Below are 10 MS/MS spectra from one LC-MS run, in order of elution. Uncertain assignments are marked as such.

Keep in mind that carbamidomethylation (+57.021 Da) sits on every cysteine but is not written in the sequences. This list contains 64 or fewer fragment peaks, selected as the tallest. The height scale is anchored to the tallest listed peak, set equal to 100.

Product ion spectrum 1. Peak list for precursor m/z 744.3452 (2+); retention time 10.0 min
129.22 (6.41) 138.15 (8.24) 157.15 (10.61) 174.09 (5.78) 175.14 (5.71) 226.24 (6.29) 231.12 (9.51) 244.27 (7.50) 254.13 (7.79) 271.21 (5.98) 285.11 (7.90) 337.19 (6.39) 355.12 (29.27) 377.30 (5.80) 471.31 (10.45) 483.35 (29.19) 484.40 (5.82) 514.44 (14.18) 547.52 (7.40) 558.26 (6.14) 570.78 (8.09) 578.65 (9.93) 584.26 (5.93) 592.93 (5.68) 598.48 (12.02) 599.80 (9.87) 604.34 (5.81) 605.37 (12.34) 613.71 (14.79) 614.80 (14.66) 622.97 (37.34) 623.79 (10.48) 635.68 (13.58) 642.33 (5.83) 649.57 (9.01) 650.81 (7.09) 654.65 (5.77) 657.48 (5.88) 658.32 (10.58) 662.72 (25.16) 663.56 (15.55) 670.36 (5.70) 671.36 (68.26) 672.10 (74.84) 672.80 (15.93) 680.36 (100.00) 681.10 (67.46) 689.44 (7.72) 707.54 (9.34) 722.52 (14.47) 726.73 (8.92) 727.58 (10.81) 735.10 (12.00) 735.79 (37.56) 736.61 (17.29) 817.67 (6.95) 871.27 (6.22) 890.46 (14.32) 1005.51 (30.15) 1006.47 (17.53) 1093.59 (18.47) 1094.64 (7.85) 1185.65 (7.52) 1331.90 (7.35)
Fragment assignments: none made
Interpretation: no peptide assigned

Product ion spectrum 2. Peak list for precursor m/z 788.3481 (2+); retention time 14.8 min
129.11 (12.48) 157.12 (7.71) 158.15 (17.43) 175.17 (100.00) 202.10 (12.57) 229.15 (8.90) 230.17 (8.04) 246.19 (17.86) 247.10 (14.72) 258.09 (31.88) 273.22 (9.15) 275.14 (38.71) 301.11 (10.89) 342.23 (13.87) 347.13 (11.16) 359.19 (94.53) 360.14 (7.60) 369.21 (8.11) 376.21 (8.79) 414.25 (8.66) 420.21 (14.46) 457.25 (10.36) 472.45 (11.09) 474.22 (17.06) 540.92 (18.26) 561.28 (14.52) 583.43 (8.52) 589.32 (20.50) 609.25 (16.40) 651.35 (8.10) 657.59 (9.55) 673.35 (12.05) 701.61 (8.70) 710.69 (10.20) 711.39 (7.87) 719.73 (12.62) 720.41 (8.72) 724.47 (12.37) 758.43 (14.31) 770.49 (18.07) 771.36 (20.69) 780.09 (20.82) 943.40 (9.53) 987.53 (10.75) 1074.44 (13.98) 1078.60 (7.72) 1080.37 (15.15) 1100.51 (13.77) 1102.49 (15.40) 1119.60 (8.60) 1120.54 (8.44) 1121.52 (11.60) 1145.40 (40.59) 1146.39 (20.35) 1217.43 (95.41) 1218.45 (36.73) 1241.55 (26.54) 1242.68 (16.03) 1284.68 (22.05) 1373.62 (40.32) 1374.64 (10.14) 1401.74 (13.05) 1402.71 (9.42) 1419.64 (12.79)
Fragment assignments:
ion	m/z
y1+	175.17
y2+	246.19
y3+	359.19
y4+	474.22
y8+	987.53
y10++	651.35
b2+	275.14
b4+	589.32
b8+	1102.49
b9+	1217.43
b9++	609.25
b11+	1401.74
y1-H2O+	157.12
y1-NH3+	158.15
y2-NH3+	229.15
y3-NH3+	342.23
y4-NH3+	457.25
y9-NH3+	1121.52
b3-H2O+	420.21
a4+	561.28
a8+	1074.44
a11+	1373.62
y3+ M+1	360.14
b9+ M+1	1218.45
b11+ M+1	1402.71
Interpretation: HHYEQQQEDLAR, carrying a sodium ion in place of a proton (+21.982 Da) at an undetermined site, probability 90%

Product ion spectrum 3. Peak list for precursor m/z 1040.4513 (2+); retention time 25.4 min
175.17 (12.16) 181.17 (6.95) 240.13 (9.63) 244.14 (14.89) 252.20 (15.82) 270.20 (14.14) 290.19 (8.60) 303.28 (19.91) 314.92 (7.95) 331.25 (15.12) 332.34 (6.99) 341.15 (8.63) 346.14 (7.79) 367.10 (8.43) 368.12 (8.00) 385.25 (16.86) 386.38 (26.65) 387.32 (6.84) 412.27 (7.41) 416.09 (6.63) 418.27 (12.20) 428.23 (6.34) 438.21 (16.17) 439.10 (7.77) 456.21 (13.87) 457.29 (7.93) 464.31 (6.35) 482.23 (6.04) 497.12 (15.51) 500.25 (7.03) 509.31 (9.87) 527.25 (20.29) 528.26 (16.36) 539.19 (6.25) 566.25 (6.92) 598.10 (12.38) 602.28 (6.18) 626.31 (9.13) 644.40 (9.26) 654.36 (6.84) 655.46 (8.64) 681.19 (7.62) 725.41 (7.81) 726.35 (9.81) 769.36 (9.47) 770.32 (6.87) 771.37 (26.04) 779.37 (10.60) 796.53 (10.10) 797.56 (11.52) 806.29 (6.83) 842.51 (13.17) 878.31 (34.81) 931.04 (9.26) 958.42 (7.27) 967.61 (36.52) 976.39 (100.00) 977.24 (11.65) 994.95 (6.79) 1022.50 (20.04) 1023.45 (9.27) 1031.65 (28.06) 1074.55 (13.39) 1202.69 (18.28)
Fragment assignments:
ion	m/z
y2+	303.28
y3+	418.27
y10+	1202.69
b3+	346.14
b4+	497.12
b5+	626.31
b7+	878.31
b16++	967.61
prec-H2O++	1031.65
Interpretation: CGQEEHDVLLSNEEDRK with a sodium ion in place of a proton (+21.982 Da); the site is not settled, probability 90%

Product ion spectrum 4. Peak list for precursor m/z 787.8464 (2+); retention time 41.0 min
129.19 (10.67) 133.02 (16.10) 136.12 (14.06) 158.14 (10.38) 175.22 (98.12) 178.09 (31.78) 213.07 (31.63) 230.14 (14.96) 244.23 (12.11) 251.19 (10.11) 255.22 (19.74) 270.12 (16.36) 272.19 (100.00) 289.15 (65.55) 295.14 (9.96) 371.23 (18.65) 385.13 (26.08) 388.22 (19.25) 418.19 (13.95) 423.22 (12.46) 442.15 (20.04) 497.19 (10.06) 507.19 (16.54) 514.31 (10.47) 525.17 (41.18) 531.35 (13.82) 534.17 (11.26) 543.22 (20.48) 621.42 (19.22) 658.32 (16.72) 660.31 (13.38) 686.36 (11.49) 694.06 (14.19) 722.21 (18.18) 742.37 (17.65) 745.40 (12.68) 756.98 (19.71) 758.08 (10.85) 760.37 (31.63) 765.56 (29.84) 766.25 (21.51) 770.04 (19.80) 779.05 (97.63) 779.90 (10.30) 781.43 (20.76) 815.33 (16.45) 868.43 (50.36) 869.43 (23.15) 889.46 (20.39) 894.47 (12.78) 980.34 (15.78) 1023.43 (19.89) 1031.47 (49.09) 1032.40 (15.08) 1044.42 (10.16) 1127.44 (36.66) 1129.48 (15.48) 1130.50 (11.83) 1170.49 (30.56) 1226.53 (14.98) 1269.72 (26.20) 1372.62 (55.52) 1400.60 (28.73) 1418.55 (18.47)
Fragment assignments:
ion	m/z
y1+	175.22
y4+	418.19
y5+	531.35
y7+	760.37
y8+	889.46
b2+	289.15
b3+	388.22
b5+	686.36
b6+	815.33
b8+	1044.42
b12+	1400.60
y1-NH3+	158.14
y5-NH3+	514.31
y7-H2O+	742.37
y9-NH3+	1023.43
y10-NH3+	1170.49
b2-NH3+	272.19
b3-NH3+	371.23
a1+	133.02
a4+	507.19
a5+	658.32
a9+	1129.48
prec-H2O++	779.05
Interpretation: CQVFEETQIGGER with a sodium ion in place of a proton (+21.982 Da) (unlocalised), probability 90%

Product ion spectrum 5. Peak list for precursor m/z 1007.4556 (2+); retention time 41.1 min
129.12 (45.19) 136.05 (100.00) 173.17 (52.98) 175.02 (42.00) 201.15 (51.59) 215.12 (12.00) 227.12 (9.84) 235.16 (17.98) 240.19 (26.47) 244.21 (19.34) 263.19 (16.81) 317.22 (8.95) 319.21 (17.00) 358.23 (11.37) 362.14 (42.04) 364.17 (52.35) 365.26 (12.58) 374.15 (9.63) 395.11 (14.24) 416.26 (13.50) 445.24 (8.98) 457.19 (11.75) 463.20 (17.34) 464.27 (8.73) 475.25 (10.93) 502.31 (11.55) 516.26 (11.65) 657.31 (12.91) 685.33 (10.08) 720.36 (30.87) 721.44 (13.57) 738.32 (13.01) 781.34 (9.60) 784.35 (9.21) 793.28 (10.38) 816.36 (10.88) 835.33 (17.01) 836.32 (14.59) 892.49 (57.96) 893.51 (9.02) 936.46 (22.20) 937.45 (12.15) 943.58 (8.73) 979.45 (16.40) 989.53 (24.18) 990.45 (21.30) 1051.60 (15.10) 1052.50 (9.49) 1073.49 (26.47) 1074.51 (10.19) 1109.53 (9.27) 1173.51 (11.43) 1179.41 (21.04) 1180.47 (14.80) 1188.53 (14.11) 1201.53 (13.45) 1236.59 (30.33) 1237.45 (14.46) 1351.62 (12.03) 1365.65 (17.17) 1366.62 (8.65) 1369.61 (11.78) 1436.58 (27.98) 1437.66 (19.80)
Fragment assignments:
ion	m/z
y2+	244.21
y6+	738.32
y7+	835.33
y10+	1188.53
y11+	1351.62
b2+	201.15
b3+	364.17
b4+	463.20
b10+	1179.41
y2-NH3+	227.12
b4-H2O+	445.24
b5-H2O+	516.26
a2+	173.17
Imm-Y	136.05
b3+ M+1	365.26
b10+ M+1	1180.47
Interpretation: SLYVAEYHSEPVEDEKP with a sodium ion in place of a proton (+21.982 Da); the site is not settled, probability 90%

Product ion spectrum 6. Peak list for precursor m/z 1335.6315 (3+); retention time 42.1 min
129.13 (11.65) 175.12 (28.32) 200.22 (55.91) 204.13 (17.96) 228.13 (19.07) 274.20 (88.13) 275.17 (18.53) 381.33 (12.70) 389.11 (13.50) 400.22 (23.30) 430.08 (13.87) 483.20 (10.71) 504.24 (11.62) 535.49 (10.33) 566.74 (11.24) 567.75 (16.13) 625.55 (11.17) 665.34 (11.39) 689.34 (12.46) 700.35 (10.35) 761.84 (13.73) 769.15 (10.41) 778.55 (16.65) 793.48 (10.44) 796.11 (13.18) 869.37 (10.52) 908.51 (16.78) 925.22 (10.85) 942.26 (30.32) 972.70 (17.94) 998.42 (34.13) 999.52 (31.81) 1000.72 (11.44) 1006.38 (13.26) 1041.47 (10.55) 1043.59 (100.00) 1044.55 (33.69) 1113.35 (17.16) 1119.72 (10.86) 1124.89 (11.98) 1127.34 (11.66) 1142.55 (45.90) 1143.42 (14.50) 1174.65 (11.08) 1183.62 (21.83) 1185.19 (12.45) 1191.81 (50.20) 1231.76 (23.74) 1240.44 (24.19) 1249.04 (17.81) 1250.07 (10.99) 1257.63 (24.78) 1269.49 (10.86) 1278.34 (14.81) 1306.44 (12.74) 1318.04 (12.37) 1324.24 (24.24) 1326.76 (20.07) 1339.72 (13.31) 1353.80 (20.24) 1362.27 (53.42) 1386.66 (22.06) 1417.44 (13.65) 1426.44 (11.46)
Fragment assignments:
ion	m/z
y1+	175.12
y2+	274.20
y3+	389.11
y4+	504.24
y6+	689.34
y9+	1043.59
y10+	1142.55
y11+	1257.63
y12+	1386.66
y21++	1191.81
y22++	1249.04
y24++	1362.27
y25++	1426.44
b2+	228.13
b4+	400.22
b9+	942.26
b10+	1041.47
a2+	200.22
y16++ or y24+++	908.51
y9+ M+1	1044.55
y10+ M+1	1143.42
Interpretation: NIDGIGDQEVIKPEN(+0.98)GEHQDSTLKEDVPEQGKDDVR, probability 90%

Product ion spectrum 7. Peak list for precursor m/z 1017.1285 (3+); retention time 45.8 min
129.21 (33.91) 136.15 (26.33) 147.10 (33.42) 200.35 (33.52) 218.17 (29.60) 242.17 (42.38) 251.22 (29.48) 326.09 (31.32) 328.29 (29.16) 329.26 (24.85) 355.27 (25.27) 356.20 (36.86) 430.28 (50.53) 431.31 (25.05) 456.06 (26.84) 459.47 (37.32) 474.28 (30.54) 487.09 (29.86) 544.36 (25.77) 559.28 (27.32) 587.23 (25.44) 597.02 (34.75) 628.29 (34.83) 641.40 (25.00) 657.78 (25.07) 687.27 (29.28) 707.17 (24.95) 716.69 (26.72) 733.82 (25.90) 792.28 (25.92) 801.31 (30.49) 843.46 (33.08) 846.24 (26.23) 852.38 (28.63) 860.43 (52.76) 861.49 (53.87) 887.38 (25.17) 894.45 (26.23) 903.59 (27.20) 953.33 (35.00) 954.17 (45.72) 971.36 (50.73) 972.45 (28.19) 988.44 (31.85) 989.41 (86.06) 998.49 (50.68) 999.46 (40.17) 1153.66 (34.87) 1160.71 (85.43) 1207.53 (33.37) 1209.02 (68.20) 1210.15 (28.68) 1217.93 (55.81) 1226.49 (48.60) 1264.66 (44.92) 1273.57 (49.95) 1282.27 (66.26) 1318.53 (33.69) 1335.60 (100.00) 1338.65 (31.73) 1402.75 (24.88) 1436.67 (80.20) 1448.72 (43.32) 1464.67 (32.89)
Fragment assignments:
ion	m/z
y1+	147.10
y2+	218.17
y7+	860.43
y8+	989.41
y10+	1264.66
y11+	1335.60
y12+	1448.72
y20++	1160.71
y21++	1217.93
y22++	1282.27
y23++	1338.65
b5+	487.09
b11+	1153.66
b14+	1464.67
b15++	801.31
y1-H2O+	129.21
b3-H2O+	242.17
b4-H2O+	356.20
Interpretation: ASTNIQDTEGNTPLHLACDEERVEEAK plus a sodium ion in place of a proton (+21.982 Da), site not determined, probability 90%

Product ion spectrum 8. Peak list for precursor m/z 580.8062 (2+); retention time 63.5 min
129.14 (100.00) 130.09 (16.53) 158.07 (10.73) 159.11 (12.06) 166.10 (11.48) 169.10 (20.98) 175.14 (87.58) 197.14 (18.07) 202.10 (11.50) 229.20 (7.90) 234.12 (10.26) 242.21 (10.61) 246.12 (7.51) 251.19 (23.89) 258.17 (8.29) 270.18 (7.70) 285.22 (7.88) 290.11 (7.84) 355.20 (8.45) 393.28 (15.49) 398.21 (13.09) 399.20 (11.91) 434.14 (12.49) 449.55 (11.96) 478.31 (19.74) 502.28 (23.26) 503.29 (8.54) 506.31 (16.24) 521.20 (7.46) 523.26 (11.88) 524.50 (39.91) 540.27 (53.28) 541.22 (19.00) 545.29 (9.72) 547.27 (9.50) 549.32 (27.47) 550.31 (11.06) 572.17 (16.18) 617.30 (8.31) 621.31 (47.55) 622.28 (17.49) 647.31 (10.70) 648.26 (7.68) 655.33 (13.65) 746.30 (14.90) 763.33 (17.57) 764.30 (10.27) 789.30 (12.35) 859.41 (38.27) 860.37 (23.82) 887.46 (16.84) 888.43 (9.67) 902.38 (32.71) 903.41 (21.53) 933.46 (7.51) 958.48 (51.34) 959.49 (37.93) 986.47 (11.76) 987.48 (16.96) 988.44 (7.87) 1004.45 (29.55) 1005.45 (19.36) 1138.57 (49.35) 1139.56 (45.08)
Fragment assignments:
ion	m/z
y1+	175.14
y2+	246.12
y3+	393.28
y4+	540.27
y5+	655.33
y8++	524.50
b2+	242.21
b3+	355.20
b4+	506.31
b5+	621.31
b8+	986.47
y1-NH3+	158.07
y2-NH3+	229.20
y4-NH3+	523.26
y6-NH3+	789.30
y4+ M+1	541.22
b5+ M+1	622.28
Interpretation: LKLEDFFAR and a sodium ion in place of a proton (+21.982 Da), position not fixed by the fragments, probability 90%

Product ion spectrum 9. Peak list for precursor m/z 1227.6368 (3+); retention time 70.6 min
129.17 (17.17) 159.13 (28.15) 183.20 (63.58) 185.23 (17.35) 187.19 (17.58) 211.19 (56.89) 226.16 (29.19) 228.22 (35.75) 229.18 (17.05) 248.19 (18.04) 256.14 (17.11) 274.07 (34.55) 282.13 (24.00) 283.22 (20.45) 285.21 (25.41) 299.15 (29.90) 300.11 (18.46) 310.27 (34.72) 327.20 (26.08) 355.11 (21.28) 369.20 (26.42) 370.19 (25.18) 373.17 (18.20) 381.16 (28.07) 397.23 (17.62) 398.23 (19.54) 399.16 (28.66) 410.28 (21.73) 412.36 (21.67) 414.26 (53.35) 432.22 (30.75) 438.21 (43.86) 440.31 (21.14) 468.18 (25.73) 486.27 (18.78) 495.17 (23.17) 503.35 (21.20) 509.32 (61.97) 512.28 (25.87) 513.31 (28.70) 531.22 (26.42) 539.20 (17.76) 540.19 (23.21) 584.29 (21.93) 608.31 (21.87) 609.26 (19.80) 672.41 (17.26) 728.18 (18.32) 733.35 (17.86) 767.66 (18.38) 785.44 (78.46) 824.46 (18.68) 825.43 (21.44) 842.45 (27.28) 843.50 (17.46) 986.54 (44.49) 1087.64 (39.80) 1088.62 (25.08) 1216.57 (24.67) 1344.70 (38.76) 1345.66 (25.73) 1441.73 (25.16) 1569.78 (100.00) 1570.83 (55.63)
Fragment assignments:
ion	m/z
y2+	248.19
y6+	733.35
y8+	986.54
y9+	1087.64
y10+	1216.57
y12+	1344.70
y14+	1569.78
y14++	785.44
b5+	432.22
b6+	531.22
y1-H2O+	129.17
y9+ M+1	1088.62
y12+ M+1	1345.66
y14+ M+1	1570.83
Interpretation: SASGEVLGSWGGSGGTIPIVQAVPQGAETPRPLFQTK isolated at M+1, probability 90%

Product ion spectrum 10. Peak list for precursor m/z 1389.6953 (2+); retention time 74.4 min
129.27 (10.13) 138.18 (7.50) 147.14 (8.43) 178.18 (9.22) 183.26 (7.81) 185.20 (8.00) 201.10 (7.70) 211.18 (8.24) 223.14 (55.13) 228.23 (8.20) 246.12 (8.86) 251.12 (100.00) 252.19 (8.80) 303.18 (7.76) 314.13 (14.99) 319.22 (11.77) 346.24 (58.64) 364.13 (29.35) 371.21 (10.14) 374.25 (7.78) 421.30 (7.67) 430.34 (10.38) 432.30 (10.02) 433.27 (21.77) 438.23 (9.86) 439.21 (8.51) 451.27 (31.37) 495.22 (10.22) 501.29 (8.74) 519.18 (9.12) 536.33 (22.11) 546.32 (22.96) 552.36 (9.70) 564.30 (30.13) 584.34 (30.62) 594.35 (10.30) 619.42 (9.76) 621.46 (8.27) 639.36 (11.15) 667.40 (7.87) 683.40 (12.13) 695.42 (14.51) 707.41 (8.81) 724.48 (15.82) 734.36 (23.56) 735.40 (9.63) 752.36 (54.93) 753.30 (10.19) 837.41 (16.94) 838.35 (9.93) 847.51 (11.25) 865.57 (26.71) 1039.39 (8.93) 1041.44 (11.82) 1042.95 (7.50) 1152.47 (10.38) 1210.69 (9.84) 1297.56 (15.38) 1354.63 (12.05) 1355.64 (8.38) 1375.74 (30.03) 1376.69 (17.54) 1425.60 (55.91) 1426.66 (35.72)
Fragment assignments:
ion	m/z
y1+	147.14
y2+	246.12
y4+	430.34
y5+	501.29
y10+	1041.44
y13+	1354.63
y14+	1425.60
y20++	1042.95
b2+	251.12
b3+	364.13
b4+	451.27
b5+	564.30
b6+	695.42
b7+	752.36
b8+	865.57
y2-H2O+	228.23
y11-H2O+	1152.47
b3-H2O+	346.24
b4-H2O+	433.27
b5-H2O+	546.32
b7-H2O+	734.36
b8-H2O+	847.51
a2+	223.14
a5+	536.33
a6+	667.40
a7+	724.48
a8+	837.41
a11+	1210.69
b7-H2O+ M+1	735.40
b7+ M+1	753.30
y13+ M+1	1355.64
y14+ M+1	1426.66
Interpretation: HLLSLMGIPYLDAPSEAEASCAALVK with a sodium ion in place of a proton (+21.982 Da) (unlocalised), probability 90%

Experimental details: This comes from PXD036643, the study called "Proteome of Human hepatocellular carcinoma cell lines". This one is from Homo sapiens. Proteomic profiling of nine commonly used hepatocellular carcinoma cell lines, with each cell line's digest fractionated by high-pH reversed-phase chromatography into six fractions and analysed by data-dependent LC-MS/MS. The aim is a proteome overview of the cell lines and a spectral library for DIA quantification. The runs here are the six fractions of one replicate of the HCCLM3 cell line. The sample: run type: fraction series; strain: HCCLM3; material: cultured cells; health: hepatocellular carcinoma; medium: DMEM with 10% fetal bovine serum; extract: whole-cell lysate tryptic peptides, high-pH reversed-phase fractionated; fraction: 1. The digesting enzyme was trypsin. Mass spectrometer Q Exactive HF, fragmentation HCD. Fragments were measured at unit resolution, so match them within 0.5 m/z.